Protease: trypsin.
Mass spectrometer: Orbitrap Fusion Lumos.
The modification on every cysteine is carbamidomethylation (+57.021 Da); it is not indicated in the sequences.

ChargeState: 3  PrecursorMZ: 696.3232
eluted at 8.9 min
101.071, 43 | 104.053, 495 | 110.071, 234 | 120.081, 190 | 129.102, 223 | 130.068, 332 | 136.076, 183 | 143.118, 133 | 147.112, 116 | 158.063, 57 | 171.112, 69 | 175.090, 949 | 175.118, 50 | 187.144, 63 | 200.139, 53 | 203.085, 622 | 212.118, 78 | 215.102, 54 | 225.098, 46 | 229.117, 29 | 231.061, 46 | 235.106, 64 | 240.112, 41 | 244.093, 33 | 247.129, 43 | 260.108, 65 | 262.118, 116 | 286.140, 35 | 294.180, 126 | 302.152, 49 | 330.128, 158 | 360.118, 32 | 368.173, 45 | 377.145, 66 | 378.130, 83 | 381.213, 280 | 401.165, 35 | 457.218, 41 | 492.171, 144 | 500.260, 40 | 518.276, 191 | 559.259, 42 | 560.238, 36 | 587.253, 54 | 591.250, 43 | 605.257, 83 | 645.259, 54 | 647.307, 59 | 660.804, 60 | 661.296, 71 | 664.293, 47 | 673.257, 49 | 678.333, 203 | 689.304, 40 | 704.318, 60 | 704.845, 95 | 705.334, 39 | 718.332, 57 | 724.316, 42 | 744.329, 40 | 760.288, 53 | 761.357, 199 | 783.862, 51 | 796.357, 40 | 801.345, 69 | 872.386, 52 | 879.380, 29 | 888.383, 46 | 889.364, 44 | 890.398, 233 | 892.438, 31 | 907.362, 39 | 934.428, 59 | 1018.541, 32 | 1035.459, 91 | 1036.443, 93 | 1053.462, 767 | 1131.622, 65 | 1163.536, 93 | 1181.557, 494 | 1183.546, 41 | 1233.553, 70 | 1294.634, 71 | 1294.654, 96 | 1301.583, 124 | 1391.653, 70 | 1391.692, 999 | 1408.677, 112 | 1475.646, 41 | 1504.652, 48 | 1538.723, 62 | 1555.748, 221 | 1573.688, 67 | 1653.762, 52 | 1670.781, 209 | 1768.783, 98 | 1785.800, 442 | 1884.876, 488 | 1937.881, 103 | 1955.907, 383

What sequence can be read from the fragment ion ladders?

The neutral mass of the precursor (m/z 696.3232, 3+) is 2085.948 Da.

y ions in order from the C-terminus, measured from water plus a proton (19.018):
y1 147.112: +128.094 = K
y2 294.180: +147.068 = F
y3 381.213: +87.033 = S
y4 518.276: +137.063 = H
y5 647.307: +129.031 = E
y6 761.357: +114.050 = N
y7 890.398: +129.041 = E
y8 1053.462: +163.064 = Y
y9 1181.557: +128.095 = K
y10 1294.634: +113.077 = L/I
y11 1408.677: +114.043 = N
y12 1555.748: +147.071 = F
y13 1670.781: +115.033 = D
y14 1785.800: +115.019 = D
y15 1884.876: +99.076 = V
y16 1955.907: +71.031 = A
Whole peptide (MH+) minus the last y ion: 131.05 = M

With a proton (1.007) as the starting point, the b ladder from the N-terminus reads:
b2 203.085: +202.078 = a mass that would fit A + M, or D + S, or T + T
b3 302.152: +99.067 = V

Assigned peptide MAVDDFNLKYENEHSFK, theoretical mass 2085.947 Da. Caveat: nothing in these steps tells L from I.

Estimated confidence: near certain, 99%
Assignments: y1 = 147.112; y2 = 294.180; y3 = 381.213; y4 = 518.276; y5 = 647.307; y6 = 761.357; y7 = 890.398; y8 = 1053.462; y9 = 1181.557; y10 = 1294.634; y11 = 1408.677; y11 2+ = 704.845; y12 = 1555.748; y13 = 1670.781; y14 = 1785.800; y15 = 1884.876; y16 = 1955.907; b2 = 203.085; b3 = 302.152; y1-H2O = 129.102; y4-H2O = 500.260; y6-NH3 = 744.329; y7-H2O = 872.386; y8-H2O = 1035.459; y8-NH3 = 1036.443; y9-H2O = 1163.536; y11-NH3 = 1391.653; y12-NH3 = 1538.723; y13-NH3 = 1653.762; y14-NH3 = 1768.783; y15-NH3 2+ = 934.428; y16-H2O = 1937.881; b8-H2O = 888.383; a2 = 175.090; int. AV-CO = 143.118; int. AV = 171.112; int. VD = 215.102; int. HS = 225.098; int. DD = 231.061; int. SF = 235.106; int. EN = 244.093; int. FN = 262.118; int. AVD = 286.140; int. VDD = 330.128; int. DFN = 377.145; int. DDF = 378.130; int. AVDD = 401.165; int. DDFN = 492.171; imm. M = 104.053; imm. H = 110.071; imm. F = 120.081; imm. Y = 136.076